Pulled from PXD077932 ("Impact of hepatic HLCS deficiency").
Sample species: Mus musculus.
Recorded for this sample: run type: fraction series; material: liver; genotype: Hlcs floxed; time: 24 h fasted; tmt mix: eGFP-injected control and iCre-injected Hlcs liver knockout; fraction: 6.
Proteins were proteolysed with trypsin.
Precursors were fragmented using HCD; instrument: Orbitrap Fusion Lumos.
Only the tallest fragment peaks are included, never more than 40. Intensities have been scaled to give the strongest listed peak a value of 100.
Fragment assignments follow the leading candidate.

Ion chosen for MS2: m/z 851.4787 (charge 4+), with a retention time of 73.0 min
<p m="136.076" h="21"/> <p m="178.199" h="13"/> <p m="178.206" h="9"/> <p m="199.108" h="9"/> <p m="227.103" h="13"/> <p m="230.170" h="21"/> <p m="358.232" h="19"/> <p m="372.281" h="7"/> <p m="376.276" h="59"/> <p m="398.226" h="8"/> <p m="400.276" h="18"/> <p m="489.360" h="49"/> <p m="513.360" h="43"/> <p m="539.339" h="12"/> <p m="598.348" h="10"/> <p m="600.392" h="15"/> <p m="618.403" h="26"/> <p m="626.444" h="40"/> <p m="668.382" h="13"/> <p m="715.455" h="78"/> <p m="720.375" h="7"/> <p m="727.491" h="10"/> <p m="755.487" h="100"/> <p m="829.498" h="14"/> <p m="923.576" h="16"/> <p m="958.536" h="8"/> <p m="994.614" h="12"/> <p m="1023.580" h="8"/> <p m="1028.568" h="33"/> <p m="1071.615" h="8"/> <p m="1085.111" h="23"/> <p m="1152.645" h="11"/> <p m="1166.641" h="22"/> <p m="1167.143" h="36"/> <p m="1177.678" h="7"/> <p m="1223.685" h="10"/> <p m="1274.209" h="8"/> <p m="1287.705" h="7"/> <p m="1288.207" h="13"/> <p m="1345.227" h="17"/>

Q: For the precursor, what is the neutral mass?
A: Multiplying (m/z − 1.00728) by 4 gives a neutral mass of 3401.886 Da.

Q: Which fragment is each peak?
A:
| m/z | ion |
|---|---|
| 376.28 | y1 |
| 489.36 | y2 |
| 618.40 | y3 |
| 715.46 | y4 |
| 358.23 | y4++ |
| 829.50 | y5 |
| 958.54 | y6 |
| 1071.62 | y7 |
| 400.28 | b2 |
| 513.36 | b3 |
| 626.44 | b4 |
| 755.49 | b5 |
| 923.58 | b7 |
| 994.61 | b8 |
| 1028.57 | b17++ |
| 1085.11 | b18++ |
| 1166.64 | b19++ |
| 1287.71 | b21++ |
| 600.39 | y3-H2O |
| 1177.68 | b10-H2O |
| 372.28 | a2 |
| 727.49 | a5 |
| 199.11 | internal EP-CO |
| 227.10 | internal EP |
| 136.08 | Y immonium |
| 230.17 | cleaved tag |
| 1167.14 | b19++ iso1 |
| 1288.21 | b21++ iso1 |

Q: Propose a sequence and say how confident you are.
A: (+229.16)-GLLIEPAANSYLLAERDLYLENPEIK(+229.16) [almost certain]

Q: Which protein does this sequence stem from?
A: Protein-glutamine gamma-glutamyltransferase 2 (Tgm2, P21981), residues 564 to 589.

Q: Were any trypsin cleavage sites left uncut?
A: Cleavage was missed after R16, for a total of 1.